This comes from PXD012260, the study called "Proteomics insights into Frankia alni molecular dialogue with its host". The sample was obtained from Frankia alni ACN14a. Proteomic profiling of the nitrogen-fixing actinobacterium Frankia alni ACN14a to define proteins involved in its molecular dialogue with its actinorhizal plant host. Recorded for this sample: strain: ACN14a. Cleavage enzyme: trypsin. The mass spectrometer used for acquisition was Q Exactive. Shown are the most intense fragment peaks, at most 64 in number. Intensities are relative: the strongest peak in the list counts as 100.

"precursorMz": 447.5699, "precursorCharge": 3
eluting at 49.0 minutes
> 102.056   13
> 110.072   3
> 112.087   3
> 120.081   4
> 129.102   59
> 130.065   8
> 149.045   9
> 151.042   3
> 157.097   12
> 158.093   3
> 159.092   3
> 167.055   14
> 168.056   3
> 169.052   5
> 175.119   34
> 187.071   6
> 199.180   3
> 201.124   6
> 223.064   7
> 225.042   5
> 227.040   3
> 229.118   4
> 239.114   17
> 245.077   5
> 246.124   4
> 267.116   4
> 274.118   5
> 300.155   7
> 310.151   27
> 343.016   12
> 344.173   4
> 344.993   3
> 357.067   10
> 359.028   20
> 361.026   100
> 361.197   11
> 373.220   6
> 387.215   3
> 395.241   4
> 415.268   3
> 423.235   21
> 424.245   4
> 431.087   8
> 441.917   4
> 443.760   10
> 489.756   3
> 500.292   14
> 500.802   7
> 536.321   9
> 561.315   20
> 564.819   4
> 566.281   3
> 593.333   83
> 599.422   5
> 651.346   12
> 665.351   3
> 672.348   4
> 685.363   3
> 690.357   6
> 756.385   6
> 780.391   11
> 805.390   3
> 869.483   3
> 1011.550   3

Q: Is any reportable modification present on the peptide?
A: No, there is none to report.

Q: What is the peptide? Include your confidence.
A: THALLDELSWR, probability 0.99

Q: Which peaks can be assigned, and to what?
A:
| m/z | ion |
|---|---|
| 102.056 | imm E |
| 110.072 | imm H |
| 112.087 | imm R-NH3 |
| 158.093 | y1-NH3 |
| 159.092 | imm W |
| 175.119 | y1 |
| 239.114 | b2 |
| 310.151 | b3 |
| 344.173 | y2-NH3 |
| 361.197 | y2 |
| 395.241 | a4 |
| 423.235 | b4 |
| 536.321 | b5 |
| 561.315 | y4 |
| 651.346 | b6 |
| 672.348 | y5-H2O |
| 690.357 | y5 |
| 780.391 | b7 |
| 805.390 | y6 |